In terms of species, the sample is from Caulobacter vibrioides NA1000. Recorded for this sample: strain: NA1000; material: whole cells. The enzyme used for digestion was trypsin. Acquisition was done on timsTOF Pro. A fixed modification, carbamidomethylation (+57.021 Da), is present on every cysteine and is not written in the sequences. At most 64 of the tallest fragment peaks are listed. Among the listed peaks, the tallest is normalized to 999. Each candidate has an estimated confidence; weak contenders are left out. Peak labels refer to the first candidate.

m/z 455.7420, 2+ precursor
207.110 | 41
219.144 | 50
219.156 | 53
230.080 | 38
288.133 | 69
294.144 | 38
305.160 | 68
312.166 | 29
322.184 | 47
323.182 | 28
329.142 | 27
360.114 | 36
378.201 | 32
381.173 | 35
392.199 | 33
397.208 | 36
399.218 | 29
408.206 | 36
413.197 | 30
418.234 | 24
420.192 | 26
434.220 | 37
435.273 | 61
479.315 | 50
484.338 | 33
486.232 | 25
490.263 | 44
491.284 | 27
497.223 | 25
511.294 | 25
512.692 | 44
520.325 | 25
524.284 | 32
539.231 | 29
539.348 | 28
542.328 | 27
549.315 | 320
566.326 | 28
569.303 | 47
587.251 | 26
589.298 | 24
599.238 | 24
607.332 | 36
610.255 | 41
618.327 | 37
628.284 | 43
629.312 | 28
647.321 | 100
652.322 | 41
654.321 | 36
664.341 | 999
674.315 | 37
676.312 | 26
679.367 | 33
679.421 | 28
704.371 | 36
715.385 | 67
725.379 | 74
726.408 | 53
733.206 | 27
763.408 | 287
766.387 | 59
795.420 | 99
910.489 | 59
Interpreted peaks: {"y2 +FR": 322.184, "y3 +I": 435.273, "y4 +N": 549.315, "y5 +D": 664.341, "y6 +V": 763.408, "b5": 589.298, "y2-NH3": 305.160, "y5-NH3": 647.321}
Best candidate: FVDNIFR (99%)
Calculated monoisotopic mass: 909.4709 Da
Precursor mass error: -1.5 ppm
Explained intensity: 47%
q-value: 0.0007
Protein: ATP synthase subunit beta (atpD, Q9A2V9)
Position in protein: 316-322
Order taken from the database: F6-R7